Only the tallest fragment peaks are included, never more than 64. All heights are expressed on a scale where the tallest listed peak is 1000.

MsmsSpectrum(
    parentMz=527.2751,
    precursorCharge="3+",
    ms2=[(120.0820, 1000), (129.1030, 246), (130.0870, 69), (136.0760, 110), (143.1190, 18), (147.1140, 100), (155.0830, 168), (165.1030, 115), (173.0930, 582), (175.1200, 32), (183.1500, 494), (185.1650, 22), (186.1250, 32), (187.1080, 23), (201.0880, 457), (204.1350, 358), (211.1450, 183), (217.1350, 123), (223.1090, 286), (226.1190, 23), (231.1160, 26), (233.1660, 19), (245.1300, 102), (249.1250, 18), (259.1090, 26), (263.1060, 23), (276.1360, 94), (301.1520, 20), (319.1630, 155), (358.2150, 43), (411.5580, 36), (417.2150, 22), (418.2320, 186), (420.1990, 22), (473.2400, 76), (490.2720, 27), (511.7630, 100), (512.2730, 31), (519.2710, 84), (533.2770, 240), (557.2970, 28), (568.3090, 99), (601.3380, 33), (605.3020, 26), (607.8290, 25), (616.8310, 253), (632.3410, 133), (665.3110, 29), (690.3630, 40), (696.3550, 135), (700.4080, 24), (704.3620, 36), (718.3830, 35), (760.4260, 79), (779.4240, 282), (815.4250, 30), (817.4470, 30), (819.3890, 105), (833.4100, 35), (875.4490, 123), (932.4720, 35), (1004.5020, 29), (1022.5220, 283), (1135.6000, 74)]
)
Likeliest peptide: AEFPIFDKVDVN(deam)GK
Reliability: 0.99
Modifications: deamidation on N12 | Matched intensity: 71% | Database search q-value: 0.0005 | Measured neutral mass: 1578.803 Da | Order not shown by the fragments: A1-E2, K8-D10
Fragment ions: F immonium = 120.0820, y1-H2O = 129.1030, y1-NH3 = 130.0870, y1 = 147.1140, a2 = 173.0930, internal PI-CO = 183.1500, y2-H2O = 186.1250, y2-NH3 = 187.1080, b2 = 201.0880, y2 = 204.1350, internal PI = 211.1450, internal FP-CO = 217.1350, internal FP = 245.1300, internal FD = 263.1060, y3-H2O = 301.1520, y3 = 319.1630, internal FPI = 358.2150, y11+++ = 411.5580, y4 = 418.2320, internal PIFD = 473.2400, internal FDKV = 490.2720, y9++ = 511.7630, y10++ = 568.3090, internal PIFDK = 601.3380, y11-H2O++ = 607.8290, y11++ = 616.8310, y12++ = 690.3630, internal PIFDKV = 700.4080, y7 = 760.4260, y8 = 875.4490, y9-H2O = 1004.5020, y9 = 1022.5220, y10 = 1135.6000

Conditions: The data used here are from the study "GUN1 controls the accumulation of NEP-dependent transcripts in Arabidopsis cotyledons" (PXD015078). The sample was taken from Arabidopsis thaliana. Recorded for this sample: strain: Col-0; genotype: wild type; material: seedlings (cotyledons); treatment: lincomycin; time: 6 days after sowing; extract: soluble protein fraction. Digestion of the proteins employed trypsin. MS/MS acquired on Q Exactive.